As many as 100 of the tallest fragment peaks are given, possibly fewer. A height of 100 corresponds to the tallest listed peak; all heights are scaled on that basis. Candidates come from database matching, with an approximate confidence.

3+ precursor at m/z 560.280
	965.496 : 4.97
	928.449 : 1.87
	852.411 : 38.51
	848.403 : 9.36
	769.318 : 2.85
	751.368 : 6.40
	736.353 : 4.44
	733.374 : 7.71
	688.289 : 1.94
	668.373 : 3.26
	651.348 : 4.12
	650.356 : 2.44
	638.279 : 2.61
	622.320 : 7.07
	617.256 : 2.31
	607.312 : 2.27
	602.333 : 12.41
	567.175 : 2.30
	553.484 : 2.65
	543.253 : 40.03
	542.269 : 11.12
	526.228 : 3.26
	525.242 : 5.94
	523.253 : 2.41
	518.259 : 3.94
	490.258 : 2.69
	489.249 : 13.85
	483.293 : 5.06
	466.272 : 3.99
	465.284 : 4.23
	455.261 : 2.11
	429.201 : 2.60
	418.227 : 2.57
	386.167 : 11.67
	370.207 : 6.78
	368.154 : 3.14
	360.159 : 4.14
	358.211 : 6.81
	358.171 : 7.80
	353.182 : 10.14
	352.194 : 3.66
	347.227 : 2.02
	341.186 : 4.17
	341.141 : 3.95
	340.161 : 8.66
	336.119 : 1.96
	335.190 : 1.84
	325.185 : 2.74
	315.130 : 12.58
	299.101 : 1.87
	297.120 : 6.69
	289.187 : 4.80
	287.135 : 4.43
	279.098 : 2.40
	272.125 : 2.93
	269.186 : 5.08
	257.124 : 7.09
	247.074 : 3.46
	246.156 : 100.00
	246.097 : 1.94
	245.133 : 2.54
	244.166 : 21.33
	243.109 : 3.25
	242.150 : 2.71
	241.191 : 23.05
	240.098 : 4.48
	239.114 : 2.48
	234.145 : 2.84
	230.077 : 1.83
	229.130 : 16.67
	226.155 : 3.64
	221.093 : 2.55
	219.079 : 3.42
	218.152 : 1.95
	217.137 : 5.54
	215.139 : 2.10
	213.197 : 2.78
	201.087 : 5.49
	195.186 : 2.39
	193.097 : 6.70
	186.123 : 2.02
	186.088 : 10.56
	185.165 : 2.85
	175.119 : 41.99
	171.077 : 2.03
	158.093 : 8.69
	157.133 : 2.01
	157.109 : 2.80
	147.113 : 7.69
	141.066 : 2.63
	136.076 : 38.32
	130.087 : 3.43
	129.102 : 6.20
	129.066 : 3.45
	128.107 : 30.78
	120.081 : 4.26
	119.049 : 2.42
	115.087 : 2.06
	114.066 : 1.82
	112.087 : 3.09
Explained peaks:
129.10: y(1)-H2O+
130.09: y(1)-NH3+
136.08: imm. Y
147.11: y(1)+
226.16: y(2)-H2O+
229.13: a(2)+
239.11: b(2)-H2O+
240.10: b(2)-NH3+
244.17: y(2)+
257.12: b(2)+
336.12: int. GYD
341.19: y(3)-NH3+
352.19: b(3)-H2O+
353.18: b(3)-NH3+
358.21: y(3)+
360.16: int. DML
370.21: b(3)+
465.28: b(4)-H2O+
483.29: b(4)+
489.25: y(4)+
526.23: y(9)-NH3++
602.33: y(5)+
650.36: b(6)-H2O+
651.35: b(6)-NH3+
668.37: b(6)+
733.37: y(6)+
848.40: y(7)+
928.45: b(8)-H2O+
Best match: QQLLQGYDMLMNPK, high
Calculated mass: 1677.8218 Da
Bonds covered: 11 of 13
Protein's organism: Homo sapiens

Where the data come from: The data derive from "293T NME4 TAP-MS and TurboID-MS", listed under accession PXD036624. Origin (species): Homo sapiens. Peptides were generated by digestion with trypsin. Note that the data were acquired on Q Exactive HF with HCD fragmentation.